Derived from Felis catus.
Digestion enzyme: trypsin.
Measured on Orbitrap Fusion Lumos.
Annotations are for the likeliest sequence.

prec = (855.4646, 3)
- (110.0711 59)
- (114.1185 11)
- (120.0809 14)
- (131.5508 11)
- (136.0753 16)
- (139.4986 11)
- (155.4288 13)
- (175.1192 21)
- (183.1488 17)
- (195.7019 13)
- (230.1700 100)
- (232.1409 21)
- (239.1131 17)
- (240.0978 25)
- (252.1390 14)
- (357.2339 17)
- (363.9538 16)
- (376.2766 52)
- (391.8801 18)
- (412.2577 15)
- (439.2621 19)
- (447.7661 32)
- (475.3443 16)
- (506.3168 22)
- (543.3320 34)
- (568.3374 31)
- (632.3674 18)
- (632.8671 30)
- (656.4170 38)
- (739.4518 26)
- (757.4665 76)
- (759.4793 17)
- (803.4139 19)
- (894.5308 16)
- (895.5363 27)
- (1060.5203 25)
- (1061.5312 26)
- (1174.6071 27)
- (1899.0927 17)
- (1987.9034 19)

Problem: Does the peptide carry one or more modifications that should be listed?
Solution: Yes. Modification(s): a TMT 6/10/11-plex tag on the N-terminus.

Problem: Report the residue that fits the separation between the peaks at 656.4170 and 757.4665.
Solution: Gap: 101.0495 | Match: threonine (T) | Residue mass: 101.0477

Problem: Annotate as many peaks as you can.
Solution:
110.0711  H immonium
175.1192  y_1
230.1700  whole tag
232.1409  y_2
239.1131  int. TH
447.7661  b_6++
543.3320  b_3
568.3374  b_8++
632.3674  b_9++
656.4170  b_4
739.4518  b_5-H2O
757.4665  b_5
803.4139  y_7
894.5308  b_6
1060.5203  y_9
1061.5312  y_9 iso1

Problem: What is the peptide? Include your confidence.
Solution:
#1 [+229.1629]-IAEITHLQQQLQEAQQMLGR | 99%

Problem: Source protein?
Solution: Intersectin 1 (ITSN1, A0ABI7YSG7), residues 521 to 540.